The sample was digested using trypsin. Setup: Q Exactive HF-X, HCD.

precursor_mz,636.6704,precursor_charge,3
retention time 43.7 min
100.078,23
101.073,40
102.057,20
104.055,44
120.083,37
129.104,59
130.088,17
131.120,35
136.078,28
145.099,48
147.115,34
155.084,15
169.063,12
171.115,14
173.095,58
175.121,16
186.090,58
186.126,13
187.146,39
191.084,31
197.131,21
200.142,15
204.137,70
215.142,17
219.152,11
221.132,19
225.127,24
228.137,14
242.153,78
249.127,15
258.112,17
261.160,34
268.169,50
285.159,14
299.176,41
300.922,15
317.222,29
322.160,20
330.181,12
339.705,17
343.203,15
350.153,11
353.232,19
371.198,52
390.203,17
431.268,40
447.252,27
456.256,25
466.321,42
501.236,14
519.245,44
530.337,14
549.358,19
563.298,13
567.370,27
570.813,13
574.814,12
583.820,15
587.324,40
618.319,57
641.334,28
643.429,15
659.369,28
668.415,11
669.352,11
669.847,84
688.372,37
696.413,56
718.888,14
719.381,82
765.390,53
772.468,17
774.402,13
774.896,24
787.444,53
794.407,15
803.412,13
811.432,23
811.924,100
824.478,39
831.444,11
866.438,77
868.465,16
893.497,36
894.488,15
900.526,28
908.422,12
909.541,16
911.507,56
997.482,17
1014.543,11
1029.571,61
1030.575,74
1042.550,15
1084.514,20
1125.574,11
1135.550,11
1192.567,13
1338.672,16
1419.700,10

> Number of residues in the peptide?
Residues: 16.

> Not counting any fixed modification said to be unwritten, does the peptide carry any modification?
Nope.

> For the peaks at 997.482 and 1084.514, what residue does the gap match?
The distance between the peaks is 87.032, which fits the residue mass of serine (S), 87.032.

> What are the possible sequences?
RPVITEQSMTFVEENK (0.90)

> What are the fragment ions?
{"y7": 866.438, "y1-H2O": 129.104, "y5": 618.319, "b8": 911.507, "b6": 696.413, "y6": 765.390, "imm. M": 104.055, "y4": 519.245, "b4": 466.321, "imm. Q": 101.073, "b7": 824.478, "imm. F": 120.083, "b8-H2O": 893.497, "y2": 261.160, "y1": 147.115, "b8-H2O²⁺": 447.252, "b5": 567.370, "b8²⁺": 456.256, "y9": 1084.514, "imm. E": 102.057, "b3": 353.232, "b5-H2O": 549.358, "y1-NH3": 130.088, "y8": 997.482, "b6-H2O²⁺": 339.705, "y3": 390.203, "b8-NH3": 894.488, "b9": 1042.550, "y4-H2O": 501.236, "b10-H2O²⁺": 563.298, "a6": 668.415}
Probably mixed in: ATIGQVGNEQHELVNIGK/3 at m/z 636.35, with b2 173.095, y2 204.137, y3 317.222, b4 343.203, y4 431.268, y5 530.337, y7 772.468